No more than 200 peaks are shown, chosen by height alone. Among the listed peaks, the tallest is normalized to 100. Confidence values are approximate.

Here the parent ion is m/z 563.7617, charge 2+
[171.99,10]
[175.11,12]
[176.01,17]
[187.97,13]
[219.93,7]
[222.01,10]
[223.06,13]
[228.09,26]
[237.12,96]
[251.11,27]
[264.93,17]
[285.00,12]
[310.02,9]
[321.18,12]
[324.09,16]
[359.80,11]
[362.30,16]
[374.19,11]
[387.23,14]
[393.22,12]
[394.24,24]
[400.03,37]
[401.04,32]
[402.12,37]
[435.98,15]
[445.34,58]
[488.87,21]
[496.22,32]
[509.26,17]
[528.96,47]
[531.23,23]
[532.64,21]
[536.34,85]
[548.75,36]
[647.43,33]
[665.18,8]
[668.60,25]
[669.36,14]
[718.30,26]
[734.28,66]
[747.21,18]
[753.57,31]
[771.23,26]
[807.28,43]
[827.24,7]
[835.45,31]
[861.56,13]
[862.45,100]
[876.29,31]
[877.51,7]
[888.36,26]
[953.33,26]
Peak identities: 175.11 (y1 +R), 374.19 (y3 +AQ), 445.34 (y4 +A), 647.43 (y6 +SD), 734.28 (y7 +S), 862.45 (y8 +Q), 393.22 (b3 +TYQ), 665.18 (b6-NH3), 237.12 (a2)
Putative peptide: TYQSSDAAQR, probability 99%
Modifications: none | Chemical formula: C45H71N15O19 | Theoretical neutral mass: 1125.5051 Da | Share of listed intensity explained: 29% | Backbone bonds with an ion: 6 of 9 | Measured neutral mass: 1125.509 Da | Residues whose order the peaks leave open: T1-Y2, S5-D6, A8-Q9

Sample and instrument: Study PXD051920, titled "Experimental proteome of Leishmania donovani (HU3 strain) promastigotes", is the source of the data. The sample was obtained from Leishmania donovani. Enzyme: trypsin. Spectra from LTQ Orbitrap Velos. The fragment scans are low resolution (about ±0.5 m/z).